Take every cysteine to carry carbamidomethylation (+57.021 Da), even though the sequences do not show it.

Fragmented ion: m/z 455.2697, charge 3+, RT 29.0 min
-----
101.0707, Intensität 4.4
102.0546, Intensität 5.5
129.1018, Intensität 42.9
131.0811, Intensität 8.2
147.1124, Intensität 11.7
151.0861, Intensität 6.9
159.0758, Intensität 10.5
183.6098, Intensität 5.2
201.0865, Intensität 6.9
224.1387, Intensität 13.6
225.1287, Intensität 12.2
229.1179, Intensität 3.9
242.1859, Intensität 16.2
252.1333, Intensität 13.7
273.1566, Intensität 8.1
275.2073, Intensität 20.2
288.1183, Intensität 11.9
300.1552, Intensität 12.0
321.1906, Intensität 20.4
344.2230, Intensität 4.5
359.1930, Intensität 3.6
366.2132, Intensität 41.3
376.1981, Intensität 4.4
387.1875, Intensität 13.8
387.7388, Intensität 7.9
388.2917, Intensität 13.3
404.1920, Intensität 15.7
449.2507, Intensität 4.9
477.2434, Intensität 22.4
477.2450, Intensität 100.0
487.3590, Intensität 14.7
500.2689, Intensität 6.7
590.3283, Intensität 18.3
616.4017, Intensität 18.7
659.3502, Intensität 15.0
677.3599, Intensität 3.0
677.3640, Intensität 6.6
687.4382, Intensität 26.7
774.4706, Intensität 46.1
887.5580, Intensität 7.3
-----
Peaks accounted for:
* 147.1124 = y1 +K
* 687.4382 = y6
* 344.2230 = y6²⁺
* 774.4706 = y7 +S
* 387.7388 = y7²⁺
* 590.3283 = b5
* 677.3599 = b6 +S
* 129.1018 = y1-H2O
* 242.1859 = y2-H2O
* 659.3502 = b6-H2O
Ranking:
  NTVFKSDAKIIK	about even
Neutral mass: 1362.787 Da

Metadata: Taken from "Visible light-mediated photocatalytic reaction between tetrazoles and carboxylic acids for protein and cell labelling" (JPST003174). The study develops a visible light-driven photocatalytic conversion of tetrazoles into nitrile imines that react with carboxylic acids in water, used to label carboxylic acid residues in proteins. Purified model proteins (bovine serum albumin, aldolase, chymotrypsinogen, glutathione S-transferase) and a control versus probe-treated sample were analysed by mass spectrometry to identify labelled sites. Digestion: trypsin. Fragmented using HCD.